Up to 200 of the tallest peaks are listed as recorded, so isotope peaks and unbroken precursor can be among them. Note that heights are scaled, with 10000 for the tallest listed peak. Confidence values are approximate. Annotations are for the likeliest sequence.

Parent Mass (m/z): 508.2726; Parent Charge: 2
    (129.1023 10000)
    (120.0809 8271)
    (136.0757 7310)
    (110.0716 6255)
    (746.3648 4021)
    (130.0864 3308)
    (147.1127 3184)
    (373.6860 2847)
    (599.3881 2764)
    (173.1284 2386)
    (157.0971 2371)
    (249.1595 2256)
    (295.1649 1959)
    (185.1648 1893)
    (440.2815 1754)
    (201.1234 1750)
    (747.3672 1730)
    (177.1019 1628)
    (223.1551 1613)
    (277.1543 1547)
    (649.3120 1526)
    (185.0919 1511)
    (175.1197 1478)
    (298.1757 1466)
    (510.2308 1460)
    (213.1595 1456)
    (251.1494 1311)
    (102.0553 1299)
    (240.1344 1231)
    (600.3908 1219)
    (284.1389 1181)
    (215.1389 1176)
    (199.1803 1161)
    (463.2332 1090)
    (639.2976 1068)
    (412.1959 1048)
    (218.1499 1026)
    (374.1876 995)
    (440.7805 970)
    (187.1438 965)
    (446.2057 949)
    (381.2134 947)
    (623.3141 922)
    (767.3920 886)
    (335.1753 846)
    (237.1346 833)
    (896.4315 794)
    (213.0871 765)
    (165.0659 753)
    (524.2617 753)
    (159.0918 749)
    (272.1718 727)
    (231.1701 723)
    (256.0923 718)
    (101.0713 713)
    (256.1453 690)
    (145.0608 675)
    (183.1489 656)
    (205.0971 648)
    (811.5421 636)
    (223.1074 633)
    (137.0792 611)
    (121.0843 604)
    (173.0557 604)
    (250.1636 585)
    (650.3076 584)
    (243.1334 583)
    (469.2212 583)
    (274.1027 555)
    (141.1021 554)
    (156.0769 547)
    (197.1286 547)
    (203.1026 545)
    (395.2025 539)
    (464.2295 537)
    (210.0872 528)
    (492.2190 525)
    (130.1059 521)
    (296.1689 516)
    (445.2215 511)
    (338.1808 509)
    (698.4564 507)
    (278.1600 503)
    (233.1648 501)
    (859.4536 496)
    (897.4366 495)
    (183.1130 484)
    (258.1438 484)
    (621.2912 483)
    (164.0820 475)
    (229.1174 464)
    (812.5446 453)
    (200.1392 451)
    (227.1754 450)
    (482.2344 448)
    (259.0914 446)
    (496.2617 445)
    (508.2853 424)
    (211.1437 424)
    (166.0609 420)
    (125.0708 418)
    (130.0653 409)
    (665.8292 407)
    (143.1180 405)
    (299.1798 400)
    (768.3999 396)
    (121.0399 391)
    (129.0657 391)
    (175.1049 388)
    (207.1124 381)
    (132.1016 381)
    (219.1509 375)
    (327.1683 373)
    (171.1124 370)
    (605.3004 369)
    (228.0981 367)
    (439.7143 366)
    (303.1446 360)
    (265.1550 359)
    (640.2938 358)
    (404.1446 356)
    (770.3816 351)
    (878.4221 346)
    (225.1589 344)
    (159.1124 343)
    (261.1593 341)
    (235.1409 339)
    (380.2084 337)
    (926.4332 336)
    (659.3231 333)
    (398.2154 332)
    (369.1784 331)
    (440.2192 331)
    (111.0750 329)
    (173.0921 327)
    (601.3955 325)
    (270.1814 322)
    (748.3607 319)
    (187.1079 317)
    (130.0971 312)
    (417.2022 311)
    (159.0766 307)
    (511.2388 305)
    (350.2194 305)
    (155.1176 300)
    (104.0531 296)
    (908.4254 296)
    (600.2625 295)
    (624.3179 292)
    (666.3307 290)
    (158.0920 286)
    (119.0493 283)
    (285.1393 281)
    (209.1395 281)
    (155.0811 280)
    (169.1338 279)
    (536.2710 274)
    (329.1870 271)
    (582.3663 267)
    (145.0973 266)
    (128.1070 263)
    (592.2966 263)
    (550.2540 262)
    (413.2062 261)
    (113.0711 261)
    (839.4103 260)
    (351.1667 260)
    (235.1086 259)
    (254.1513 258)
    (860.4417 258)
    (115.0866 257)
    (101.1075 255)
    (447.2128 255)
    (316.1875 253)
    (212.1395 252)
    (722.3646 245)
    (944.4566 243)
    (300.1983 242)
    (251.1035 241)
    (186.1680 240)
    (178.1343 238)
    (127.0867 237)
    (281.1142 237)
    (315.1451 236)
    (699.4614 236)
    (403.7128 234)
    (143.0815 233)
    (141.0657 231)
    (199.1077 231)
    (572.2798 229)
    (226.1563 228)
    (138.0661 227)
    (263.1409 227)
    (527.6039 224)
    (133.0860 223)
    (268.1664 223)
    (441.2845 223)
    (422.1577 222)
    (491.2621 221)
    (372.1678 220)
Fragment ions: y1 = 147.1127, y3 = 335.1753, y4 = 463.2332, y5 = 649.3120, y6 = 746.3648, y6(2+) = 373.6860, y7 = 859.4536, b2 = 157.0971, b3 = 270.1814, y1-NH3 = 130.0864, y4-H2O = 445.2215, y4-NH3 = 446.2057, a2 = 129.1023, internal-WQG = 372.1678, internal-PWQ = 412.1959, internal-PWQG = 469.2212, internal-PWQGM = 600.2625, Q immonium = 101.0713, K immonium = 101.1075, M immonium = 104.0531, W immonium = 159.0918, y6(2+)+i = 374.1876, y4-NH3+i = 447.2128, y6+i = 747.3672
Putative peptide: GVLPWQGMK, probability 99%
Mods: none | Chemical formula: C47H74N12O11S | Monoisotopic mass: 1014.5321 Da | Precursor mass error: -1.4 ppm | Explained intensity: 24% | From protein: Casein kinase I isoform alpha (CkIalpha, P54367) | Organism: Drosophila melanogaster | Neutral mass: 1014.531 Da

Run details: The sample is from Drosophila melanogaster. The digestion used trypsin. These are HCD spectra acquired on Q Exactive.